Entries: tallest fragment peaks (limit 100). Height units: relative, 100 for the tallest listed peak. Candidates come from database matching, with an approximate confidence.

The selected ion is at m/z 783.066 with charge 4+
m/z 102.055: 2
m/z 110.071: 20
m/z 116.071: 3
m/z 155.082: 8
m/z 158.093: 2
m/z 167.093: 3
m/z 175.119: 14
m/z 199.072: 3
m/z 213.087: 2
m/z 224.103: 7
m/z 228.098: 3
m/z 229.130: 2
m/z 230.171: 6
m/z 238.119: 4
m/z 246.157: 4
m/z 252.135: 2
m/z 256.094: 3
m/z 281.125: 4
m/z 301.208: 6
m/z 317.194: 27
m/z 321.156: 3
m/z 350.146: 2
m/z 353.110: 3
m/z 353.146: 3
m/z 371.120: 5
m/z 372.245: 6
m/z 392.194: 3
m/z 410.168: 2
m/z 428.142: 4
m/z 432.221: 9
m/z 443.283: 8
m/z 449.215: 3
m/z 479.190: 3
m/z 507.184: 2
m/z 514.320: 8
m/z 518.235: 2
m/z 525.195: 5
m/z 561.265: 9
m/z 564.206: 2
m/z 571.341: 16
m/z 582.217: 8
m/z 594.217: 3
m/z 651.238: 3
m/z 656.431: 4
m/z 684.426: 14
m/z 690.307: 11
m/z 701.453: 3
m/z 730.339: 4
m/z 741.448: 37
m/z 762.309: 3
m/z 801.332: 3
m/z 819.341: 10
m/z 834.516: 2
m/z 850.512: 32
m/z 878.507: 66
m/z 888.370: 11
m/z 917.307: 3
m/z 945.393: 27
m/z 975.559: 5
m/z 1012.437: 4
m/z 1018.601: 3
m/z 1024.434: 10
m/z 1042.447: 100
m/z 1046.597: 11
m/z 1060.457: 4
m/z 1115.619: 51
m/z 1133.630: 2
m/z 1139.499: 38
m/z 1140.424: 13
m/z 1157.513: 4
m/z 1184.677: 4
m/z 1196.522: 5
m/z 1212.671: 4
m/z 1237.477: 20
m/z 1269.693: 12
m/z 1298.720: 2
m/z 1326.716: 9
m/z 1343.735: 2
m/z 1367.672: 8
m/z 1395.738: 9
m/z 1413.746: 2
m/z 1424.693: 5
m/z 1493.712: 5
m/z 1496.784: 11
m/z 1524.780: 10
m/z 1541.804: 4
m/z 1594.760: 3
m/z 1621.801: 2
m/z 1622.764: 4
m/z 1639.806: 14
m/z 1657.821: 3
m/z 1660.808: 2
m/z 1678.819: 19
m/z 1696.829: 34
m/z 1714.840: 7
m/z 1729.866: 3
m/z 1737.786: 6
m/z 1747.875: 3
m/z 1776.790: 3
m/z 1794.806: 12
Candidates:
#1 [TMT6plex]-AAAAGLGHPAS[Phospho]PGGS[Phospho]EDGPPGS[Phospho]EEEDAAR - 90%
Mods: a TMT 6/10/11-plex tag on the N-terminus, phosphorylation on S11, phosphorylation on S15 and phosphorylation on S22
Elemental formula: C116[13C]4H189N35[15N]O56P3
Share of listed intensity explained: 71%
Bonds covered: 20 of 28
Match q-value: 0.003
Protein match: AT-rich interactive domain-containing protein 3A (ARID3A, Q99856)
Position in protein: 67-95
Species: Homo sapiens
Observed mass: 3128.235 Da
Residues whose order the peaks leave open: S11-G13, S15-G18, P20-E23
Assigned peaks:
175.119	y1
246.157	y2
317.194	y3
432.221	y4
561.265	y5
690.307	y6
1140.424	y10
1237.477	y11
301.208	b1
372.245	b2
443.283	b3
514.320	b4
571.341	b5
684.426	b6
741.448	b7
878.507	b8
975.559	b9
1046.597	b10
1367.672	b13
1424.693	b14
158.093	y1-NH3
229.130	y2-NH3
801.332	y7-H2O
888.370	y8-H3PO4
945.393	y9-H3PO4
1042.447	y10-H3PO4
1139.499	y11-H3PO4
1196.522	y12-H3PO4
1115.619	b11-H3PO4
1212.671	b12-H3PO4
1269.693	b13-H3PO4
1326.716	b14-H3PO4
1493.712	b15-H3PO4
1622.764	b16-H3PO4
1737.786	b17-H3PO4
1794.806	b18-H3PO4
656.431	a6
850.512	a8
1018.601	a10
155.082	internal PG
252.135	internal GPP
102.055	immonium E
110.071	immonium H
230.171	tag ion

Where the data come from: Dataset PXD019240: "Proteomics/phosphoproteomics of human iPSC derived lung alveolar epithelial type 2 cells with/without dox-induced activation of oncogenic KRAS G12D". The sample was obtained from Homo sapiens. Sample details: strain: iPSC line with NKX2-1 GFP and SFTPC tdTomato reporters; material: iPSC-derived alveolar epithelial type 2 cells; genotype: doxycycline-inducible KRAS G12D in AAVS1; extract: phosphopeptide enrichment; tmt mix: doxycycline vs vehicle. Cleavage enzyme: trypsin. The measurements were made on Q Exactive HF-X. Note that fragments of known charge are reported as if singly charged.